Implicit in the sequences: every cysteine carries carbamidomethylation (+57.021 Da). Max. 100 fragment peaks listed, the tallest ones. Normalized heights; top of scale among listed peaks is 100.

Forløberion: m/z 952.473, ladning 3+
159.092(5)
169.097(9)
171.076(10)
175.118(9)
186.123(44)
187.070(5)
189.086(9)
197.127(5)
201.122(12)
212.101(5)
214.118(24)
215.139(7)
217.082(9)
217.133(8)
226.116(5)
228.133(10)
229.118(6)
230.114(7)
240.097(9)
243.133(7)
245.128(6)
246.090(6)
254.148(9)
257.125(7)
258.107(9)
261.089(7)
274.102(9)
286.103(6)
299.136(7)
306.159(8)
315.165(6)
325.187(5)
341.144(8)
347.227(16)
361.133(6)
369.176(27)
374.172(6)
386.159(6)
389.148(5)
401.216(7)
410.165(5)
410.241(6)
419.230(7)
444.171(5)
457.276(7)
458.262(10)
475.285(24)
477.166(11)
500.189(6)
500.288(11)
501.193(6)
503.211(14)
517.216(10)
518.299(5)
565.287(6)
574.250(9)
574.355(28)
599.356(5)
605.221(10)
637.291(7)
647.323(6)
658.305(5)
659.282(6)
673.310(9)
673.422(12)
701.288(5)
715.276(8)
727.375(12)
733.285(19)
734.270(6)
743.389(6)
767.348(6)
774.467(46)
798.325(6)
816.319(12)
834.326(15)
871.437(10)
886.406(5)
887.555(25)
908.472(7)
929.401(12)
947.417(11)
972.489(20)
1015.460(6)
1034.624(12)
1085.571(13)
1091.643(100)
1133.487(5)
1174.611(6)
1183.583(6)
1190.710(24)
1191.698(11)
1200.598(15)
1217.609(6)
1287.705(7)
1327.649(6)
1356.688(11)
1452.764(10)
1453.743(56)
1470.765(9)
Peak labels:
| m/z | ion |
|---|---|
| 347.227 | y3 |
| 475.285 | y4 |
| 574.355 | y5 |
| 673.422 | y6 |
| 774.467 | y7 |
| 887.555 | y8 |
| 1034.624 | y9 |
| 1091.643 | y10 |
| 1190.710 | y11 |
| 217.082 | b2 |
| 477.166 | b4 |
| 605.221 | b5 |
| 733.285 | b6 |
| 834.326 | b7 |
| 947.417 | b8 |
| 1133.487 | b10 |
| 457.276 | y4-H2O |
| 458.262 | y4-NH3 |
| 715.276 | b6-H2O |
| 816.319 | b7-H2O |
| 929.401 | b8-H2O |
| 189.086 | a2 |
| 228.133 | int AVG |
| 240.097 | int EGA-H2O |
| 258.107 | int EGA |
| 274.102 | int SDA |
| 315.165 | int VQS |
| 389.148 | int MEQ |
| 419.230 | int GFIT |
Sequence: TDMEQQTIEGASTSDAVGFITVVQSLK - 99%
Formula: C121H199N31O46S | Theoretical neutral mass: 2854.3906 Da | Bonds covered: 16 of 26 | Precursor neutral mass: 2854.397 Da | Residues the ladder does not order: T1-D2, M3-E4, E9-G10, A11-A16, S25-K27

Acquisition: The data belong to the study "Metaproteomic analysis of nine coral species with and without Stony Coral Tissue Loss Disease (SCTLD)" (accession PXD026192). Sample details: organism: Dichocoenia stokesii; material: coral nubbin (tissue with skeleton). Enzymatic digestion was performed using trypsin. Acquired on Orbitrap Fusion Lumos.